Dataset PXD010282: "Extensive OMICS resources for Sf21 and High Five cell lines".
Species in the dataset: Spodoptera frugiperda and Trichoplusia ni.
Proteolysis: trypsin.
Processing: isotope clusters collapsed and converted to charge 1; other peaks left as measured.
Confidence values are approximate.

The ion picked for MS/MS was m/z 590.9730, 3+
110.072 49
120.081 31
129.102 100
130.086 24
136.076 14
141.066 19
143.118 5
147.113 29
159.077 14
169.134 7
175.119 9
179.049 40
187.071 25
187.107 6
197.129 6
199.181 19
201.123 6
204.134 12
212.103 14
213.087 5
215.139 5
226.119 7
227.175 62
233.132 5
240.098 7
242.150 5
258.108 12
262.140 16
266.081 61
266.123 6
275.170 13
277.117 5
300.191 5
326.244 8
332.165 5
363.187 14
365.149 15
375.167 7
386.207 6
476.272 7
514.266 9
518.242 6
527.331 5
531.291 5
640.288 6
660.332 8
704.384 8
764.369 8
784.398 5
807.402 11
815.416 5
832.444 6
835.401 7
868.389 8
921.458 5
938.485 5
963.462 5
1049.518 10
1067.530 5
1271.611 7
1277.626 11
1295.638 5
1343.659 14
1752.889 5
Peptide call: EGLKPNYHQLDITDK (confidence 0.99)
PTMs: none | Elemental formula: C78H123N21O26 | Theoretical neutral mass: 1769.8948 Da | Matched intensity: 43% | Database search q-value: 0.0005 | Order not fixed by the main ion series: E1-G2, L3-K4, P5-H8, L10-D11
Ion assignments:
147.113,y1
262.140,y2
363.187,y3
476.272,y4
704.384,y6
832.444,y7
1343.659,y11
187.071,b2
1067.530,b9
1295.638,b11
129.102,y1-H2O
130.086,y1-NH3
815.416,y7-NH3
784.398,b7-H2O
921.458,b8-H2O
1049.518,b9-H2O
1277.626,b11-H2O
159.077,a2
375.167,PNY internal
640.288,PNYHQ internal
110.072,imm. H
136.076,imm. Y